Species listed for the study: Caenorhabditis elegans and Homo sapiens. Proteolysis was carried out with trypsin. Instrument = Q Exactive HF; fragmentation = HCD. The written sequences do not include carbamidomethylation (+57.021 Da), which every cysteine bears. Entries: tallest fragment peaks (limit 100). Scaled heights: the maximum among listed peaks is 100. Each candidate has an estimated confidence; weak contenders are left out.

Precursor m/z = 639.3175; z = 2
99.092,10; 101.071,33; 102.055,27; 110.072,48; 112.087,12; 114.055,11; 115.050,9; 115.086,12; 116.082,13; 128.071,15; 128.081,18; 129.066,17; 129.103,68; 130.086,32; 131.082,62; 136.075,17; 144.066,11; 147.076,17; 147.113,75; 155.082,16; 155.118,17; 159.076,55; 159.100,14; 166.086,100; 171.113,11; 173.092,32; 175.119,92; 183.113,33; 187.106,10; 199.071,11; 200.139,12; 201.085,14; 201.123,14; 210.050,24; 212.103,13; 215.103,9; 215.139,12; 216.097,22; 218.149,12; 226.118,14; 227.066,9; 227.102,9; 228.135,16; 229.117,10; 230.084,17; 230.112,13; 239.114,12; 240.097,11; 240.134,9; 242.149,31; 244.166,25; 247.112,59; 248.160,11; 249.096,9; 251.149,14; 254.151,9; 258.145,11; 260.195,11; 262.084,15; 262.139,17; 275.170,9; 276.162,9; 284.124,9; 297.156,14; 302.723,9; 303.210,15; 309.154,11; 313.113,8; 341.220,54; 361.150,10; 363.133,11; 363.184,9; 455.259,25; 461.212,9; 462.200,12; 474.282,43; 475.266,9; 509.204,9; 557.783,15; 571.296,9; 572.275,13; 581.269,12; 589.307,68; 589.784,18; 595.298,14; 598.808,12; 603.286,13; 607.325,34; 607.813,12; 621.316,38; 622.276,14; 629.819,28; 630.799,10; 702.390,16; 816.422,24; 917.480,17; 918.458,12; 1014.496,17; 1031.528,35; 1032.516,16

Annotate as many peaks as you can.
imm R-NH3 at 112.09 | y1-H2O at 129.10 | y1-NH3 at 130.09 | y1 at 147.11 | b2-CH4SO at 183.11 | b2 at 247.11 | b3-CH4SO at 297.16 | y2 at 303.21 | b3 at 361.15 | internal M(ox)NT at 363.13 | b4 at 462.20 | y4 at 474.28 | y10-CH4SO(2+) at 557.78 | y5-H2O at 571.30 | y5-NH3 at 572.28 | y10-NH3(2+) at 581.27 | y5 at 589.31 | y10(2+) at 589.78 | precursor-NH3(2+) at 630.80 | y6 at 702.39 | y7 at 816.42 | y8 at 917.48 | y9-NH3 at 1014.50 | y9 at 1031.53

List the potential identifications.
VM(ox)NTNIDGNRK (99%)